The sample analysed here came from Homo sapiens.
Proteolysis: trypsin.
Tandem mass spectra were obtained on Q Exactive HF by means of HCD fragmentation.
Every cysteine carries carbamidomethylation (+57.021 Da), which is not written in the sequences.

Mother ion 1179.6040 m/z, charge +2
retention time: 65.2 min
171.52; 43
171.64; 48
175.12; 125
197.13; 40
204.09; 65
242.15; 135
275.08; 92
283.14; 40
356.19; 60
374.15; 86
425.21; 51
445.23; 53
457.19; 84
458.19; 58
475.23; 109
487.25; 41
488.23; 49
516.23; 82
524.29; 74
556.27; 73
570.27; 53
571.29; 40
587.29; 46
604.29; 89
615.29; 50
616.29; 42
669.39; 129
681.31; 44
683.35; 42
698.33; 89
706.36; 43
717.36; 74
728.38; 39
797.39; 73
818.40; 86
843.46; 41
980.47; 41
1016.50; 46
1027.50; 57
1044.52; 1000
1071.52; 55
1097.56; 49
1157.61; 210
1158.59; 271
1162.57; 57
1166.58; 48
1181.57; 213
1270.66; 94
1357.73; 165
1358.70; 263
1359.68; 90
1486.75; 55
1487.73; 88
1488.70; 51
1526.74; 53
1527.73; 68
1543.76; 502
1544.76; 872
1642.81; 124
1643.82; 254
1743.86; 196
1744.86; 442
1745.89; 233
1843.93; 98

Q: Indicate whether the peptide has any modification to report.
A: No, nothing to report.

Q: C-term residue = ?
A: Arginine [R].

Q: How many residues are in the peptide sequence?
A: A total of 20 residues.

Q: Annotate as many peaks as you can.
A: y(1) 175.12, b(2) 242.15, int. NC 275.08, b(3) 356.19, int. NCV 374.15, y(3) 475.23, b(4) 516.23, y(4) 604.29, b(5) 615.29, b(6)-H2O 698.33, y(5) 717.36, b(7)-H2O 797.39, y(6) 818.40, y(8)-NH3 1027.50, y(8) 1044.52, y(9) 1157.61, y(10) 1270.66, y(11) 1357.73, y(12) 1486.75, y(13)-NH3 1526.74, y(13) 1543.76, y(13) isotope 1544.76, y(15) 1743.86

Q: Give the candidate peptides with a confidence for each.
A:
1. LQNCVTVGESLLPETLENWR (0.99)

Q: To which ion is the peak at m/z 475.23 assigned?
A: What appears at m/z 475.23 is y(3), namely the last 3 residues (NWR), charge 1+.

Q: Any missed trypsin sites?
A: Zero missed sites.

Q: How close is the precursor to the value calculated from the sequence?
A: The computed m/z is 1179.5915; the error is therefore +10.6 ppm.

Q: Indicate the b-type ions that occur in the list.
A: b2, b3, b4 and b5.